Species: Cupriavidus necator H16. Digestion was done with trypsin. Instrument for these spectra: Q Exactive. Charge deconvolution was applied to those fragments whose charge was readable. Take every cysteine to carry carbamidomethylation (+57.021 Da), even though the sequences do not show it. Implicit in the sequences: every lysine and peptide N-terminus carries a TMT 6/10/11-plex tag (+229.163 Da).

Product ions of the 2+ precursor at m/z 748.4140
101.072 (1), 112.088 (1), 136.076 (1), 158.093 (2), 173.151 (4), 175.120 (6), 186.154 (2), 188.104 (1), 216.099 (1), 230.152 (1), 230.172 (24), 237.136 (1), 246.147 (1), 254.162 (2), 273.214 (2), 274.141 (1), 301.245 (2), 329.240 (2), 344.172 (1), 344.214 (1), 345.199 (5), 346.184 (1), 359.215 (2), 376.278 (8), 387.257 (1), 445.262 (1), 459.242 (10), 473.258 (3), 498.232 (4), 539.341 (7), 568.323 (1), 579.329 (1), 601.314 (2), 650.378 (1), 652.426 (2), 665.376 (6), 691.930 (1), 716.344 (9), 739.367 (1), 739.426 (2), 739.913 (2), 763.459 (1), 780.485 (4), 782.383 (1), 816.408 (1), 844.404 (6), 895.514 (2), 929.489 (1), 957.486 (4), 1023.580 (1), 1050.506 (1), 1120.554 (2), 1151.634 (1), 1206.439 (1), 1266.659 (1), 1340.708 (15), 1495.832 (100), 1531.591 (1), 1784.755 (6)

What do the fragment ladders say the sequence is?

The precursor appears at m/z 748.4140 with charge 2+; its neutral mass is 1494.813 Da.

y series (read from the C-terminus; start 19.018, water plus a proton):
y1 376.278: +357.260 = K(+229.16)
y2 539.341: +163.063 = Y
y3 652.426: +113.085 = L/I
y4 780.485: +128.059 = Q
y5 895.514: +115.029 = D
y6 1023.580: +128.066 = Q
y7 1151.634: +128.054 = Q
Last y ion to whole peptide (MH+): 344.19 = D with the terminal +229.16

b series | from N-terminus | start H+ (1.007):
b1 345.199: +344.192 = D with the terminal +229.16
b2 473.258: +128.059 = Q
b3 601.314: +128.056 = Q
b4 716.344: +115.030 = D
b5 844.404: +128.060 = Q
b6 957.486: +113.082 = L/I
b7 1120.554: +163.068 = Y
Last b ion to whole peptide (MH+, less water): 357.26 = K(+229.16)

Result: DQQDQIYK, 1494.808 Da (calculated). The ladders do not distinguish L from I.

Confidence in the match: 99%
Peak identities:
precursor: 1495.832
tag ion: 230.172
b4: 716.344
y1: 376.278
y2: 539.341
b5: 844.404
b1: 345.199
y4: 780.485
b6: 957.486
b2: 473.258
y3: 652.426
b3: 601.314
b7: 1120.554
y5: 895.514
a6: 929.489
y7: 1151.634
y4-NH3: 763.459
imm. Y: 136.076
a5: 816.408
y6: 1023.580
imm. Q: 101.072
a2: 445.262